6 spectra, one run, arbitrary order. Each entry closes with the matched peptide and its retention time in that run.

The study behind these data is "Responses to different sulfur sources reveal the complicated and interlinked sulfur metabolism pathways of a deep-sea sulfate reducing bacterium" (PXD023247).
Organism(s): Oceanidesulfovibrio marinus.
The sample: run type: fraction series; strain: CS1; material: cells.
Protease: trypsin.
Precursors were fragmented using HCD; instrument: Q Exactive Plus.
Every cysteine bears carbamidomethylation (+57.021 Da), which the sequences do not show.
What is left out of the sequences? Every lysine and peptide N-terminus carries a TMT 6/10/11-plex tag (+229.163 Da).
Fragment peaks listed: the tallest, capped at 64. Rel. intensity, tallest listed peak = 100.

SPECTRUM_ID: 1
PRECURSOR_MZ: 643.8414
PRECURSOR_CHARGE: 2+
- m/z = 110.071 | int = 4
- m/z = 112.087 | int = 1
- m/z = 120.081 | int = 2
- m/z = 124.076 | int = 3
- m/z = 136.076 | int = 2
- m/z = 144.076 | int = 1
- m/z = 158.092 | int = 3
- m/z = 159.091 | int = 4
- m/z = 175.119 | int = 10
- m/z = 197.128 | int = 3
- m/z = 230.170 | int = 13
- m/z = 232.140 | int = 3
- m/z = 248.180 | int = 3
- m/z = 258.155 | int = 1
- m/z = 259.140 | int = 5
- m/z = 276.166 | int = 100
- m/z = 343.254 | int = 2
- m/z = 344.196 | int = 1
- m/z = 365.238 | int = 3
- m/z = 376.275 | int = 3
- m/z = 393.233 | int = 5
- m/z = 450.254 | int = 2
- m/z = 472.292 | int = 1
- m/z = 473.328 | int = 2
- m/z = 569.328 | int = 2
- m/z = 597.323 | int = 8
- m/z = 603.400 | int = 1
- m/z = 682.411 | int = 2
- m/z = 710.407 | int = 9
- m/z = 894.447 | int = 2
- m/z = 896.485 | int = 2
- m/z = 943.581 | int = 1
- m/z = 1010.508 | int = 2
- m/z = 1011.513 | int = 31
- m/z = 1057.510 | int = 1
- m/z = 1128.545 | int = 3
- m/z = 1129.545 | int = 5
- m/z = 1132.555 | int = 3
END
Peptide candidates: {"YGFIWDTR": "confident, 99%"}
Fragment annotation:
- R-17 immonium, 112.087
- F immonium, 120.081
- Y immonium, 136.076
- y1-17, 158.092
- W immonium, 159.091
- y1, 175.119
- tag ion, 230.170
- y2-18, 258.155
- y2-17, 259.140
- y2, 276.166
- a1, 365.238
- b1, 393.233
- b2, 450.254
- a3, 569.328
- b3, 597.323
- a4, 682.411
- b4, 710.407
- y7, 894.447
- b5, 896.485
- b6, 1011.513
RT (min): 44.0

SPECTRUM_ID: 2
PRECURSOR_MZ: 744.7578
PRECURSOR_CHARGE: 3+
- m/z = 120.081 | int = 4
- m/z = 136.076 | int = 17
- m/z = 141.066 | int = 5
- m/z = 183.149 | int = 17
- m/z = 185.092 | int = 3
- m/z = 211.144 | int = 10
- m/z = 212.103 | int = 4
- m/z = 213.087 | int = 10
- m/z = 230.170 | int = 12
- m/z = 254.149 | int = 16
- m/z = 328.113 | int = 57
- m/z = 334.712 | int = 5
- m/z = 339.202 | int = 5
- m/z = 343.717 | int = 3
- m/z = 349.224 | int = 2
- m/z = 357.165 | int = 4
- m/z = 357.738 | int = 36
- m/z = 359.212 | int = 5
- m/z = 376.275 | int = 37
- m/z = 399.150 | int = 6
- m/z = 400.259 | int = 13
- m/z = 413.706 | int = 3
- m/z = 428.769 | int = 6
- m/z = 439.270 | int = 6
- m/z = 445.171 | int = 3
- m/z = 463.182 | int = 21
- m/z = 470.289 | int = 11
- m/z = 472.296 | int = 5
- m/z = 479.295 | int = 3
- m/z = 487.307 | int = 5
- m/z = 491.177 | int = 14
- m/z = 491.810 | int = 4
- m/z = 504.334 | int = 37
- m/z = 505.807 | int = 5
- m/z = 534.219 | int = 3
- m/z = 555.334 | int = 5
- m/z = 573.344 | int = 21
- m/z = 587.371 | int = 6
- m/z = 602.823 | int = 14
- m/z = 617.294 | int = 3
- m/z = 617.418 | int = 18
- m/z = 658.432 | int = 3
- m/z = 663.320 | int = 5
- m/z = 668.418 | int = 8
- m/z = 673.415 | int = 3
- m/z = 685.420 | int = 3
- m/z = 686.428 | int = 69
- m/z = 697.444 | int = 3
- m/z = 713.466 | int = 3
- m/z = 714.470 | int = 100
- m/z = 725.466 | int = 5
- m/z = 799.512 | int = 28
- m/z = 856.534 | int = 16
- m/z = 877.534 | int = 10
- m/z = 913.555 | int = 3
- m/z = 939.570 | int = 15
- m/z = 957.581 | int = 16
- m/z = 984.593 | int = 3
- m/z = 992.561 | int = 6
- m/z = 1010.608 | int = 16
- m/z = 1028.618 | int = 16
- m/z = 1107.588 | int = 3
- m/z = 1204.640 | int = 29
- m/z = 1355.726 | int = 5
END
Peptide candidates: {"ELTIIGTAPDDYPLQK": "confident, 99%"}
Fragment annotation:
- Y immonium, 136.076
- internal PL-28, 183.149
- internal PD-28, 185.092
- internal PL, 211.144
- internal PD, 213.087
- tag ion, 230.170
- internal PDD, 328.113
- internal PLQ, 339.202
- y4-17^2+, 349.224
- y4^2+, 357.738
- b1, 359.212
- y1, 376.275
- internal APDD, 399.150
- y5^2+, 439.270
- b2, 472.296
- y2-17, 487.307
- internal PDDY, 491.177
- y2, 504.334
- b3-18, 555.334
- b3, 573.344
- y8^2+, 602.823
- y3, 617.418
- a4, 658.432
- b4-18, 668.418
- b4, 686.428
- y4-17, 697.444
- y4, 714.470
- b5, 799.512
- b6, 856.534
- y5, 877.534
- b7-18, 939.570
- b7, 957.581
- y6, 992.561
- b8-18, 1010.608
- b8, 1028.618
- y7, 1107.588
- y8, 1204.640
- b11, 1355.726
RT (min): 48.5

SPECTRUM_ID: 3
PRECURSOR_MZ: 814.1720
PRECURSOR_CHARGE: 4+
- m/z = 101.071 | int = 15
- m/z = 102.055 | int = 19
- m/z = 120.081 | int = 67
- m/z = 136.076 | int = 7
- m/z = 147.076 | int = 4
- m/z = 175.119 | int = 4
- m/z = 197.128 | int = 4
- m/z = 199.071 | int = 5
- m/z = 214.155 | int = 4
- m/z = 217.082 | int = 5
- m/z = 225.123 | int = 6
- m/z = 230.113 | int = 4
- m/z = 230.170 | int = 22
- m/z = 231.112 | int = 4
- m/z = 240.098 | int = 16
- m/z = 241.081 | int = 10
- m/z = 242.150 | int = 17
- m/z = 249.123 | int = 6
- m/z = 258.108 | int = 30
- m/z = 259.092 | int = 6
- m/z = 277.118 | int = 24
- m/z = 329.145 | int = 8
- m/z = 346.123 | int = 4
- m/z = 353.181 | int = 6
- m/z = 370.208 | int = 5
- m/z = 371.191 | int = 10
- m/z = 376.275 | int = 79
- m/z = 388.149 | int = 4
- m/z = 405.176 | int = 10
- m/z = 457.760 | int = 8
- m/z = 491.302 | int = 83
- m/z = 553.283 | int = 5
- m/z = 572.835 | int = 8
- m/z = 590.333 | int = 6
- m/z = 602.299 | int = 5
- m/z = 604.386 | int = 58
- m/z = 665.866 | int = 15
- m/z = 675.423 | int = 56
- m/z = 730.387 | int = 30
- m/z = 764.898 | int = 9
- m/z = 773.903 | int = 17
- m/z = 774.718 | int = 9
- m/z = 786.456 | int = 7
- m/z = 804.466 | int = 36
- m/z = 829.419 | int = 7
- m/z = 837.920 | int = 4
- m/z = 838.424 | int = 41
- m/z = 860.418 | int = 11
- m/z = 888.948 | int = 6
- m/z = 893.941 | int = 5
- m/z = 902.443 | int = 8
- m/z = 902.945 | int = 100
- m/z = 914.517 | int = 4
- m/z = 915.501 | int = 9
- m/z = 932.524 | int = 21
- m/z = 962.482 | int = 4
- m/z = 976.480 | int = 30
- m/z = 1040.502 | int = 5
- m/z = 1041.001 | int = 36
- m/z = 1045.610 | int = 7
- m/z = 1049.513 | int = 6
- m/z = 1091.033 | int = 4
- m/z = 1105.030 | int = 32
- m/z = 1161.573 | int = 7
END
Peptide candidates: {"KELGEEGEESEEFEQLQEALDK": "confident, 99%"}
Fragment annotation:
- Q immonium, 101.071
- E immonium, 102.055
- F immonium, 120.081
- internal ES-18, 199.071
- internal QL-28, 214.155
- internal ES, 217.082
- internal EQ-28, 230.113
- tag ion, 230.170
- internal EQ-18, 240.098
- internal EE-18, 241.081
- internal QL, 242.150
- internal EF-28, 249.123
- internal EQ, 258.108
- internal EE, 259.092
- internal EF, 277.118
- internal QEA, 329.145
- internal EES, 346.123
- internal EQL-18, 353.181
- internal QLQ, 370.208
- internal EQL, 371.191
- y1, 376.275
- internal FEQ, 405.176
- y6-18^2+, 457.760
- y2, 491.302
- b6^2+, 572.835
- y3, 604.386
- b8^2+, 665.866
- y4, 675.423
- b9^2+, 730.387
- b10-18^2+, 764.898
- b10^2+, 773.903
- y5-18, 786.456
- y5, 804.466
- b11-18^2+, 829.419
- b11^2+, 838.424
- y13-18^2+, 888.948
- b12-18^2+, 893.941
- b12^2+, 902.945
- y6-18, 914.517
- y6-17, 915.501
- y6, 932.524
- b13^2+, 976.480
- b14^2+, 1041.001
- y7, 1045.610
- b15^2+, 1105.030
- b16^2+, 1161.573
RT (min): 46.9

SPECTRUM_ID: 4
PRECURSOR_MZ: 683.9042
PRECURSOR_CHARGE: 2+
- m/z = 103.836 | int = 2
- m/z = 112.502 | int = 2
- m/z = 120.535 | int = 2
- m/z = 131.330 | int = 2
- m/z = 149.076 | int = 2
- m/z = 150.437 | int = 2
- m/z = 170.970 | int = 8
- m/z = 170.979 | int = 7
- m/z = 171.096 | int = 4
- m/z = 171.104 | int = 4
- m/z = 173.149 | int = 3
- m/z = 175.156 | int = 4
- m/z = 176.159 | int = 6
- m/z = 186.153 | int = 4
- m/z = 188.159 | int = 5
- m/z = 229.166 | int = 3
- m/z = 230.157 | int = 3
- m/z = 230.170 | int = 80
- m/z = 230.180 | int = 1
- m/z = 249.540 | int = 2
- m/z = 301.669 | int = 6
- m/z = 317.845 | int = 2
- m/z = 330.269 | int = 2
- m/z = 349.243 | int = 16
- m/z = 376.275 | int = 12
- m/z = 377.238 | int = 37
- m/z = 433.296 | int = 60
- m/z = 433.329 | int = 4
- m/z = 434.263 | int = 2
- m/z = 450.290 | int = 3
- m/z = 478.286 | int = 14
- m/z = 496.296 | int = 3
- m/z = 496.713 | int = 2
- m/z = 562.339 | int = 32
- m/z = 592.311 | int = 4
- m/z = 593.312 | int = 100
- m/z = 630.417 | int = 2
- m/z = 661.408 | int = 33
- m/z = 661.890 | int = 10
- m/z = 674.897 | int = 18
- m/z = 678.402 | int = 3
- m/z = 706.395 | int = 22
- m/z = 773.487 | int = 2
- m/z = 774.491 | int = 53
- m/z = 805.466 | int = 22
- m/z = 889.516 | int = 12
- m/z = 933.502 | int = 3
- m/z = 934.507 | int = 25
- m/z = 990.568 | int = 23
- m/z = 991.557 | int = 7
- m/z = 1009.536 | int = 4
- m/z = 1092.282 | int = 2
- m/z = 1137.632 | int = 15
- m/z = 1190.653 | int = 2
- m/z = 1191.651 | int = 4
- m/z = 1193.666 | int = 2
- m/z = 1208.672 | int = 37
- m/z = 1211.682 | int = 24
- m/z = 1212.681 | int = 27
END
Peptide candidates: {"FTDIVEGK": "confident, 99%"}
Fragment annotation:
- tag ion, 230.170
- a1, 349.243
- y1, 376.275
- b1, 377.238
- y2, 433.296
- a2, 450.290
- b2, 478.286
- y3, 562.339
- b3, 593.312
- y4, 661.408
- parent-18^2+, 674.897
- a4, 678.402
- b4, 706.395
- y5, 774.491
- b5, 805.466
- y6, 889.516
- b6, 934.507
- y7, 990.568
RT (min): 38.8

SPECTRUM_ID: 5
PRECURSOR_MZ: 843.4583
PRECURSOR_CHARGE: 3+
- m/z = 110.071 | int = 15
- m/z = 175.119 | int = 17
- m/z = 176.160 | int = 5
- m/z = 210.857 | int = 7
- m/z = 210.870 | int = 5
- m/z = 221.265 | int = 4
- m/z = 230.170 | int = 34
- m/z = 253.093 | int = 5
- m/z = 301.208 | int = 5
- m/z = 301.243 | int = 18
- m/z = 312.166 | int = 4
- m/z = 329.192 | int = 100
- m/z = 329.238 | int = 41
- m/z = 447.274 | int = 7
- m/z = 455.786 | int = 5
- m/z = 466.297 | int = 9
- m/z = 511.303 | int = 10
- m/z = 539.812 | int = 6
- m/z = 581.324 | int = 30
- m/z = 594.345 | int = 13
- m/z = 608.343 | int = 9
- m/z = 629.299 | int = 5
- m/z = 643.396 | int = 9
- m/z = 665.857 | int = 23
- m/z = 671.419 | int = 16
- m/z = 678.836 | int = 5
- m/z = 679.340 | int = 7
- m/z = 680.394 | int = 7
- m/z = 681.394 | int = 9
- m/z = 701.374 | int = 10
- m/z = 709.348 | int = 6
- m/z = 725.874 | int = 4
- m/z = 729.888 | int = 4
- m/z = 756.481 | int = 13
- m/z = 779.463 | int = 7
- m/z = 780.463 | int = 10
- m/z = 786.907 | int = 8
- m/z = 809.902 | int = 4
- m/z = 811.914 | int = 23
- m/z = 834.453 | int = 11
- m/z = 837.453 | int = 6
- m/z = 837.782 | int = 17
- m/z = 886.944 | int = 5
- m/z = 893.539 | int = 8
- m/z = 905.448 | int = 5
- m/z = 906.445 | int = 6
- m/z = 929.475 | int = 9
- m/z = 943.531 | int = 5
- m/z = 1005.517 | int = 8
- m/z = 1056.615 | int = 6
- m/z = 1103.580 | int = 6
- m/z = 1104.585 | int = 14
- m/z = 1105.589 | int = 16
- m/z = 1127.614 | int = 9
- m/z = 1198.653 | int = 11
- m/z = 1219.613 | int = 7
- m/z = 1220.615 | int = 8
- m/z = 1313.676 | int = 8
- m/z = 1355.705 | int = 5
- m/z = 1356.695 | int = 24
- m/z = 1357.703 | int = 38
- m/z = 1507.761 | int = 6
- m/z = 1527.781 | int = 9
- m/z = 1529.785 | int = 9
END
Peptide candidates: {"ALGATIHQGHDAGNLGDAQVVVR": "confident, 99%"}
Fragment annotation:
- H immonium, 110.071
- y1, 175.119
- tag ion, 230.170
- b1, 301.208
- b7^2+, 447.274
- b8^2+, 511.303
- b9^2+, 539.812
- b10^2+, 608.343
- b5, 643.396
- b11^2+, 665.857
- y6, 671.419
- b12^2+, 701.374
- y14^2+, 725.874
- b13^2+, 729.888
- b6, 756.481
- b14^2+, 786.907
- y16-17^2+, 809.902
- parent-18^3+, 837.453
- parent-17^3+, 837.782
- y17^2+, 886.944
- b7, 893.539
- b17^2+, 929.475
- y11, 1127.614
- y12, 1198.653
- y13, 1313.676
- y15, 1507.761
RT (min): 27.3

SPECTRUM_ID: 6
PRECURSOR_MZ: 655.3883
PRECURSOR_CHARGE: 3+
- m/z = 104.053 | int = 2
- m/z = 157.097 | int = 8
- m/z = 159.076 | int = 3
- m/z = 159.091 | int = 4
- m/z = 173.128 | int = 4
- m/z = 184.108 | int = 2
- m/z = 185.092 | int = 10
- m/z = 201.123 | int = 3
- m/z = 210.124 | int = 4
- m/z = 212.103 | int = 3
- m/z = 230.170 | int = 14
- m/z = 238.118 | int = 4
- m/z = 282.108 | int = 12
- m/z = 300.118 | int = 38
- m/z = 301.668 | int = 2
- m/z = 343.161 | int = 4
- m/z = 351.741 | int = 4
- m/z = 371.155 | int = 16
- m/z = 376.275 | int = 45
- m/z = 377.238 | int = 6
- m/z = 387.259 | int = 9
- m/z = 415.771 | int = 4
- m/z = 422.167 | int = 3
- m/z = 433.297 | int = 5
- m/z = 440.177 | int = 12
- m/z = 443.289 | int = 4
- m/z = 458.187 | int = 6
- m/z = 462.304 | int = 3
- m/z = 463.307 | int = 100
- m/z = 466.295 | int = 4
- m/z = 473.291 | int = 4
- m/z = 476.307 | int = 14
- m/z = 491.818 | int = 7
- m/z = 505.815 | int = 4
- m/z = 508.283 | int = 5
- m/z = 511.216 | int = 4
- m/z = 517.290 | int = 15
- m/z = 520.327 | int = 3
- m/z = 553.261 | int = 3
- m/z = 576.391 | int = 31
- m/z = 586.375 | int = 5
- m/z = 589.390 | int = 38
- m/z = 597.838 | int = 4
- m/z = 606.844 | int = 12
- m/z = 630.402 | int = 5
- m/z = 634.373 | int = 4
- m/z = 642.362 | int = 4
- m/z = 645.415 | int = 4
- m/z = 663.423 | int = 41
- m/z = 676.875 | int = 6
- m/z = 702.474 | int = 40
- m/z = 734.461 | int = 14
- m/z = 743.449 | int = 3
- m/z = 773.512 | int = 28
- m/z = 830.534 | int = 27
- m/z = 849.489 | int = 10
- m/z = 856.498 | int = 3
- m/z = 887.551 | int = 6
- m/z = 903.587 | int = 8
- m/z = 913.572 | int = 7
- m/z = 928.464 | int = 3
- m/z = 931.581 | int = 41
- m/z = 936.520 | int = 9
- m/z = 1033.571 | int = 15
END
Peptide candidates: {"FVLIAGTPSDASLSK": "confident, 99%"}
Fragment annotation:
- internal PS-28, 157.097
- internal GT, 159.076
- internal SL-28, 173.128
- internal PS, 185.092
- internal SL, 201.123
- tag ion, 230.170
- internal PSD-18, 282.108
- internal PSD, 300.118
- internal GTPS, 343.161
- internal PSDA, 371.155
- y1, 376.275
- b1, 377.238
- internal PSDAS, 458.187
- y2, 463.307
- b2, 476.307
- y8-18^2+, 508.283
- y8^2+, 517.290
- y3, 576.391
- b3, 589.390
- y4-18, 645.415
- y4, 663.423
- b4, 702.474
- y5, 734.461
- b5, 773.512
- b6, 830.534
- y6, 849.489
- a7, 903.587
- b7-18, 913.572
- b7, 931.581
- y7, 936.520
- y8, 1033.571
RT (min): 49.7